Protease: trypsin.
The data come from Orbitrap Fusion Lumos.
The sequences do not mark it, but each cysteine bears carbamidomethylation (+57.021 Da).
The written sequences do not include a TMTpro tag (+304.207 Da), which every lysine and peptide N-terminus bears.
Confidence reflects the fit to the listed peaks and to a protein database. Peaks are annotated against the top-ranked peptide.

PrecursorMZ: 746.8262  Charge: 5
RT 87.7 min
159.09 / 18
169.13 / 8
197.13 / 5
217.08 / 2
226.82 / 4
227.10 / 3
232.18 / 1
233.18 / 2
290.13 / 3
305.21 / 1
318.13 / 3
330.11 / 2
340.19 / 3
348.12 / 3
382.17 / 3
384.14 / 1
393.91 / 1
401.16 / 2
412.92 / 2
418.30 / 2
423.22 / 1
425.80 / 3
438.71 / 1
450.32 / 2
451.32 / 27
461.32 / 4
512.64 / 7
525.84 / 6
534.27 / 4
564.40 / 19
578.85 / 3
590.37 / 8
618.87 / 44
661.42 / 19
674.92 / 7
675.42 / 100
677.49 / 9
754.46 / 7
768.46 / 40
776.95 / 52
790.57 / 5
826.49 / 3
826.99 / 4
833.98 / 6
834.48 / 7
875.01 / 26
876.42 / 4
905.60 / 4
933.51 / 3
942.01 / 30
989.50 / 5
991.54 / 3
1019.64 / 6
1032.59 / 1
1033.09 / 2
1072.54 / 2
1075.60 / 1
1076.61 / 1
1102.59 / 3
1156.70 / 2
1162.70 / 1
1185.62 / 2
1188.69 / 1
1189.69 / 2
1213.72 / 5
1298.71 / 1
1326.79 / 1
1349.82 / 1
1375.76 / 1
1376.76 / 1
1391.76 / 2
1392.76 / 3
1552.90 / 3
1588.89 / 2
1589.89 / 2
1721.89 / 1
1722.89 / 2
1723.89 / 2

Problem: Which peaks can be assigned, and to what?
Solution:
ion	m/z
y1	451.32
y2	564.40
y3	677.49
y4	790.57
y5	905.60
y6	1019.64
y7	1156.70
y7(2+)	578.85
y8	1213.72
y9	1326.79
y11	1552.90
y11(2+)	776.95
y12(2+)	826.49
y13(2+)	875.01
y16(2+)	1032.59
b1	418.30
b2(2+)	425.80
b3(2+)	461.32
b4(2+)	525.84
b5(2+)	590.37
b6(2+)	618.87
b7	1349.82
b7(2+)	675.42
b8(2+)	768.46
b9(2+)	833.98
b11(2+)	942.01
b12(2+)	991.54
b5-NH3	1162.70
internal VP-CO	169.13
internal VP	197.13
internal TD	217.08
internal PE	227.10
internal WM-CO	290.13
internal WM	318.13
internal MTD-H2O	330.11
internal PEL	340.19
internal MTD	348.12
internal PVPE	423.22
internal PELGH	534.27
imm W	159.09
tag ion	305.21
y12(2+) iso1	826.99
b9(2+) iso1	834.48
y16(2+) iso1	1033.09

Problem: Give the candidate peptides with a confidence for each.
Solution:
  LKAEEGIWMTDVPVPELGHNDLLIK - 99%

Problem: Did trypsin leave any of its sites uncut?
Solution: Missed sites: 1, after K2.